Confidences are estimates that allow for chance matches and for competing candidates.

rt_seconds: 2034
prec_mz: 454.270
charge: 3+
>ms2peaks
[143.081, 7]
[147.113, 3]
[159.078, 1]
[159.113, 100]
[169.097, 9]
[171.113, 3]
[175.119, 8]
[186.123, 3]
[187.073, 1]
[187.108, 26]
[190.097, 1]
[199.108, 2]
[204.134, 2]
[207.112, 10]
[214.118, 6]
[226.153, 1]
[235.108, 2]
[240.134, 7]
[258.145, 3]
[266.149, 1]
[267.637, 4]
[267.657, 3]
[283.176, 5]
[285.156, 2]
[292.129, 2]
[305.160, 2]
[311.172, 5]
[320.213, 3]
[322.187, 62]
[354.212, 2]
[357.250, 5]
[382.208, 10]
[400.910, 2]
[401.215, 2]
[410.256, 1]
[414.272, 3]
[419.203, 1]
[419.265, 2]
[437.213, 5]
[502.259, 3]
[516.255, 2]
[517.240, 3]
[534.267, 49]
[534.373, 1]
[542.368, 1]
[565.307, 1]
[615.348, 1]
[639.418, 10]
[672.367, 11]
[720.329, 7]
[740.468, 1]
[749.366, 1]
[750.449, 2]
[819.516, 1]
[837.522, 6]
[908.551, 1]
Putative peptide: AAPAAAAPTPKPLK[+57.0215]
Assignment confidence: 25%
Lower-ranked matches: AAPAAAAPTPK[+57.0215]PLK (15%)
Same sequence; the site is what is uncertain.
Fragment assignments, assuming the first: 159.11 y2²⁺, 187.11 y1-NH3, 382.21 b5, 639.42 y5, 169.10 internal AP, 143.08 b2, 240.13 b3, 214.12 internal AAA, 837.52 y7, 311.17 b4, 283.18 a4, 320.21 y5²⁺, 171.11 internal PT-CO, 414.27 y3, 186.12 y1-H2O, 204.13 y1, 199.11 internal PT, 354.21 a5, 285.16 internal AAAA, 419.27 y7²⁺, 740.47 y6, 819.52 y7-H2O, 542.37 y4, 226.15 internal PK, 410.26 y7-H2O²⁺, 908.55 y8

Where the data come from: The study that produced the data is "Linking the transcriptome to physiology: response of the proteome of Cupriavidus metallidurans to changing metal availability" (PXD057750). The sample derives from Cupriavidus metallidurans CH34. Peptides were generated by digestion with trypsin. Precursors were fragmented using HCD; instrument: Orbitrap Exploris 480.